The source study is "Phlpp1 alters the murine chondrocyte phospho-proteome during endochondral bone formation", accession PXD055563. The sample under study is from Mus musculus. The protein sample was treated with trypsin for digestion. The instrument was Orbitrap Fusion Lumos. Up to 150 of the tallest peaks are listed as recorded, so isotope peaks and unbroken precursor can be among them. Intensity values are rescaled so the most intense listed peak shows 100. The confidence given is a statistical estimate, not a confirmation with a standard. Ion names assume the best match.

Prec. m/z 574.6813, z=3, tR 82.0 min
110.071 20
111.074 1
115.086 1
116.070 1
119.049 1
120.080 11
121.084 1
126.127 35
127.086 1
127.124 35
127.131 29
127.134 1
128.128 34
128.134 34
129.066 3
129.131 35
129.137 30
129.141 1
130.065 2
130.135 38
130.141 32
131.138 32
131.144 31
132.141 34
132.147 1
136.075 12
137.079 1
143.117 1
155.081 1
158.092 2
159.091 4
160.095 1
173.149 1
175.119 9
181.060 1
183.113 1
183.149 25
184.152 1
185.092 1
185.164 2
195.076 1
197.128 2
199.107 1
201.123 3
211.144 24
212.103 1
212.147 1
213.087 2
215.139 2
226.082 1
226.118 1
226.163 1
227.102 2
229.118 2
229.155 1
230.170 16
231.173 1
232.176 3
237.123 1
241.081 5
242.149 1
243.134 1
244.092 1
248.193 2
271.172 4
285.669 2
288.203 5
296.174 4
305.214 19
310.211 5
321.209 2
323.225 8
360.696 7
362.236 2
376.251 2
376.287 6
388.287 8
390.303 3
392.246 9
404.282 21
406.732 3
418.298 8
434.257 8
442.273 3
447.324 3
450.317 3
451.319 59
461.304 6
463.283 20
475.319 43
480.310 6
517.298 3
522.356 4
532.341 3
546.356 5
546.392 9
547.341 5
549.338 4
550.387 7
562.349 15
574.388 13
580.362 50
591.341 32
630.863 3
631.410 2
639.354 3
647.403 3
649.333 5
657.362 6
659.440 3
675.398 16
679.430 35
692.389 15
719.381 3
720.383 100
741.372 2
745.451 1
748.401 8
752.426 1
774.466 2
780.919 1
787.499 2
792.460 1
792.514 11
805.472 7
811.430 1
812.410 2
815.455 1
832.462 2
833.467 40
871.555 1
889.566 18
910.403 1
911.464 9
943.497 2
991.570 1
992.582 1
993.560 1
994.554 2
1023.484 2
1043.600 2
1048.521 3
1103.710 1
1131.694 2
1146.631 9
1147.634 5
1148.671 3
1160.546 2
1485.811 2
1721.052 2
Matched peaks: y1 +K[TMTpro] 451.319, y1++ 226.163, y2 +E 580.362, y3 +V 679.430, y4 +L 792.514, y5 +P 889.566, y7 +EL 1131.694, b1 +[TMTpro]-S 392.246, b2 +A 463.283, b3 +Q 591.341, b4 +E 720.383, b5 +L 833.467, b7 +PL 1043.600, y2-H2O 562.349, y5-H2O 871.555, b5-H2O 815.455, a4 692.389, a5 805.472, int LP-CO 183.149, int VE-CO 201.123, int LP 211.144, int EL-CO 215.139, int VE 229.118, int EL 243.134, int PLV 310.211, whole tag 305.214, reporter ion 126.127, reporter ion 127.124, reporter ion 127.131, reporter ion 127.134, reporter ion 128.128, reporter ion 128.134, reporter ion 129.131, reporter ion 129.137, reporter ion 129.141, reporter ion 130.135, reporter ion 130.141, reporter ion 131.138, reporter ion 131.144, reporter ion 132.141, reporter ion 132.147, int LP-CO isotope 184.152, int LP isotope 212.147
Proposed peptide: [TMTpro]-SAQELPLVEK[TMTpro] [secure]
Molecular formula: C65[13C]14H134N14[15N]4O23
Error: +0.0 ppm
Matched intensity: 67%
Protein's organism: Mus musculus
Order not fixed by the main ion series: none
Likely interfering peptide: [TMTpro]-ELQHYVTMELR, 3+, precursor 574.98. Ions: y1 175.119, y2 288.203, b2 547.341, y5 649.333, b3 675.398, y6 748.401, y7 911.464, y8 1048.521